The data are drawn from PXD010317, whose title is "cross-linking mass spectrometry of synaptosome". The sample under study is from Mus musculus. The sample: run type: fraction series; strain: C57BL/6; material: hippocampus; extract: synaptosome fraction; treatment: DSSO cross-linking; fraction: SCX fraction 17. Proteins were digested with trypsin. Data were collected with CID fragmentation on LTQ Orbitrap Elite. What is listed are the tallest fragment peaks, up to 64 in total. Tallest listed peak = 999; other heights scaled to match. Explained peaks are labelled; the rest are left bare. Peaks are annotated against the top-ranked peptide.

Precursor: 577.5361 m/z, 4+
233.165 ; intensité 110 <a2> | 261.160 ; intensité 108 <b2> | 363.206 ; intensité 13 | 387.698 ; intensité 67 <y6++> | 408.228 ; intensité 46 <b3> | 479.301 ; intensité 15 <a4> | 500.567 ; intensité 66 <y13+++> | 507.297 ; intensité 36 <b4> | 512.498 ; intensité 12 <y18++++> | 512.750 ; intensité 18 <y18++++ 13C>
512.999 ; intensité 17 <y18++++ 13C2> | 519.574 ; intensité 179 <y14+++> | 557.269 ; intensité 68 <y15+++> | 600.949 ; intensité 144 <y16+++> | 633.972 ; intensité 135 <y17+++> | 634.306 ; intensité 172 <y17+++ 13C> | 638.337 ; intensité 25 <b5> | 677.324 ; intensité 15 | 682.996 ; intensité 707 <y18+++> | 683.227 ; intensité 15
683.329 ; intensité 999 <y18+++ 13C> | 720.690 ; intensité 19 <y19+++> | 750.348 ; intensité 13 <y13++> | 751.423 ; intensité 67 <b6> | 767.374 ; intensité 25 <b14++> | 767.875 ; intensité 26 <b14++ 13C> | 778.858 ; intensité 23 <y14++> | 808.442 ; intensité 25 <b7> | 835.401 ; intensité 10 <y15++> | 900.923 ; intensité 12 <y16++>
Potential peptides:
* FLFVMLGPSHTSTDYHELGR (prob. 90%)
Modifications: none
Chemical formula: C105H155N27O30S
Theoretical neutral mass: 2306.1154 Da
Backbone bonds with an ion: 8 of 19
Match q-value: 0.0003
Protein: Anion exchange protein 3 (Slc4a3, P16283)
Observed mass: 2306.115 Da
Residues the ladder does not order: P8-D14, Y15-R20